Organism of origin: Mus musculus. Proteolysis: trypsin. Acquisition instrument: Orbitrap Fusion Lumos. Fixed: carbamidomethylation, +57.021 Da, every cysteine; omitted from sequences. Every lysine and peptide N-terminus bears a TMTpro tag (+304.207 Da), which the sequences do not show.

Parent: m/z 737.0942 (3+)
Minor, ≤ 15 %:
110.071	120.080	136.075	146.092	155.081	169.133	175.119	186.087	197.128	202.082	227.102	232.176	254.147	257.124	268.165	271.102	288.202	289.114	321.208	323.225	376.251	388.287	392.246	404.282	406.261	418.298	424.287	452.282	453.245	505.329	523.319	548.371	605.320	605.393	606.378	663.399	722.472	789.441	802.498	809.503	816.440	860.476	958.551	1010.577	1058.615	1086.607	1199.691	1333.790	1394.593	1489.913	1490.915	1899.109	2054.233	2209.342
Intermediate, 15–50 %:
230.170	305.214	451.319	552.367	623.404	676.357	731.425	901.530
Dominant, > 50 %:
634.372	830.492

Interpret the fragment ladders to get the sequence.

Precursor m/z = 737.0942, charge = 3+, neutral mass = 2208.261 Da.

y ladder (C-terminus first), start = water + proton (19.018):
y1 451.319: +432.301 = K(+304.21)
y2 552.367: +101.048 = T
y3 623.404: +71.037 = A
y4 722.472: +99.068 = V
y5 809.503: +87.031 = S
y7 1010.577: +201.074 = a gap, perhaps N + S
MH+ minus the last y ion: 1198.69 = residues left unassigned

b ladder from the N-terminus, baseline proton = 1.007:
b1 392.246: +391.239 = S with the terminal +304.21
b2 505.329: +113.083 = L/I
b3 634.372: +129.043 = E
b4 731.425: +97.053 = P
b5 830.492: +99.067 = V
b6 901.530: +71.038 = A
b7 958.551: +57.021 = G
b8 1086.607: +128.056 = Q
b9 1199.691: +113.084 = L/I

Result: SLEPVAGQL<gap 201.074>SVATK, incomplete where a mass is shown. Mass does not tell L from I, so L stands for either.

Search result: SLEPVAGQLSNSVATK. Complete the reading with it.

The gap of 201.074 is SN, calculated 201.075.
The whole peptide comes to 2208.261 Da, against 2208.261 measured.

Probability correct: 99%
Assignments: [(634.372, "b3"), (830.492, "b5"), (451.319, "y1"), (623.404, "y3"), (731.425, "b4"), (552.367, "y2"), (901.530, "b6"), (305.214, "intact tag"), (958.551, "b7"), (505.329, "b2"), (1086.607, "b8"), (169.133, "internal PV-CO"), (392.246, "b1"), (722.472, "y4"), (802.498, "a5"), (197.128, "internal PV"), (271.102, "internal SNS-H2O"), (809.503, "y5"), (1010.577, "y7"), (186.087, "internal GQ"), (606.378, "a3"), (268.165, "internal PVA"), (605.393, "y3-H2O"), (202.082, "internal SN"), (257.124, "internal AGQ"), (453.245, "internal PVAGQ"), (1058.615, "a8"), (1199.691, "b9"), (227.102, "internal EP"), (289.114, "internal SNS")]